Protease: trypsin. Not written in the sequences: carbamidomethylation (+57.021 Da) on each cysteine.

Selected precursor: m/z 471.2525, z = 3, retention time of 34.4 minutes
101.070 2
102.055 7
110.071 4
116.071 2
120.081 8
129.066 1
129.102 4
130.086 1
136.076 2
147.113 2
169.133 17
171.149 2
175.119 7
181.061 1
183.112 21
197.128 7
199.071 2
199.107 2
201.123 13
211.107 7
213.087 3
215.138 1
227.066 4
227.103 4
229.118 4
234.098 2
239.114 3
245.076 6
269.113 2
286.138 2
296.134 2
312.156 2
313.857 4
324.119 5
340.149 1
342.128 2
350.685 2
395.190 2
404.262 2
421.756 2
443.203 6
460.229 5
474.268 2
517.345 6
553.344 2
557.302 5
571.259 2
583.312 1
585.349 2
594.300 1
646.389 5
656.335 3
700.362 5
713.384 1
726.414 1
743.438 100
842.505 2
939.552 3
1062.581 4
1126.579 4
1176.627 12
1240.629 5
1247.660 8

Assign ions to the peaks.
102.055 -> a1, 169.133 -> int. PV-CO, 175.119 -> y1, 197.128 -> int. PV, 199.107 -> int. PE-CO, 201.123 -> a2, 211.107 -> b2-H2O, 213.087 -> int. DP, 215.138 -> int. LT, 227.066 -> int. ED-H2O, 227.103 -> int. PE, 229.118 -> b2, 245.076 -> int. ED, 312.156 -> int. DPV, 324.119 -> int. EDP-H2O, 340.149 -> b3-H2O, 342.128 -> int. EDP, 404.262 -> y3, 421.756 -> y7++, 517.345 -> y4, 583.312 -> y10-H2O++, 646.389 -> y5, 726.414 -> y6-NH3, 743.438 -> y6, 842.505 -> y7, 939.552 -> y8

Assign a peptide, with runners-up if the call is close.
EVEDPVPELTKR
How sure: 0.99